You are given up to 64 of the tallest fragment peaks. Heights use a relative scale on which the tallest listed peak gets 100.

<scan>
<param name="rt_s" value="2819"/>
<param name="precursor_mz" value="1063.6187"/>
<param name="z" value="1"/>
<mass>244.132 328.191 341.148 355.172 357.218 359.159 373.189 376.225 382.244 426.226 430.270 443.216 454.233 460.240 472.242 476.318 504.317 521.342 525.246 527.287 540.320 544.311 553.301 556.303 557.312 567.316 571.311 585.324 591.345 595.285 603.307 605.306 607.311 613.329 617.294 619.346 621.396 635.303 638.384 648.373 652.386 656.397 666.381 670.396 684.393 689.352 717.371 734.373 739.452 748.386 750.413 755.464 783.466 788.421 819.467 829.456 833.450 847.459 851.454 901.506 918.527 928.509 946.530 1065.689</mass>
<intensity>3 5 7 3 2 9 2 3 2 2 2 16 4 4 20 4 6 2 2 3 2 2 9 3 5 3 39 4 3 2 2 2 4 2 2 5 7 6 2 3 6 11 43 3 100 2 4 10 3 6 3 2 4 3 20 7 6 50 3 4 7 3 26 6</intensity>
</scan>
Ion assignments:
* 621.396 = y5
* 851.454 = y7 +DD
* 328.191 = b3 +VLD
* 443.216 = b4 +D
* 571.311 = b5 +K
* 684.393 = b6 +L
* 847.459 = b7 +Y
* 946.530 = b8 +V
* 833.450 = y7-H2O
* 553.301 = b5-H2O
* 666.381 = b6-H2O
* 829.456 = b7-H2O
* 928.509 = b8-H2O
* 656.397 = a6
* 819.467 = a7
* 918.527 = a8
* 244.132 = int DK
* 357.218 = int DKL
* 359.159 = int DDK
* 376.225 = int LYV
* 472.242 = int LDDK
* 504.317 = int KLYV
Interpretation: VLDDKLYVV (confidence 0.99)
Molecular formula: C50H82N10O15
Calculated mass: 1062.5961 Da
Mass error: +14.4 ppm
Share of listed intensity explained: 73%
From protein: Kelch-like protein 5 (KLHL5, Q96PQ7)
Species: Homo sapiens
Observed mass: 1062.611 Da
Order not shown by the fragments: V1-L2

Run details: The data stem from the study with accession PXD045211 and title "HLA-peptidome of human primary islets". Species sampled: Homo sapiens. The study asks how interferon-alpha changes the HLA class I peptide repertoire presented by pancreatic beta cells, relevant to type 1 diabetes. This dataset holds the validation arm: HLA-I-bound peptides eluted from untreated primary human islet preparations from two non-diabetic donors, each injected twice. Recorded for this sample: material: pancreatic islets; clinical group: non-diabetic donor; treatment: none (untreated); extract: HLA class I-bound peptides (W6/32 immunoprecipitation). Sample preparation did not include digestion with a protease. Instrument = timsTOF SCP.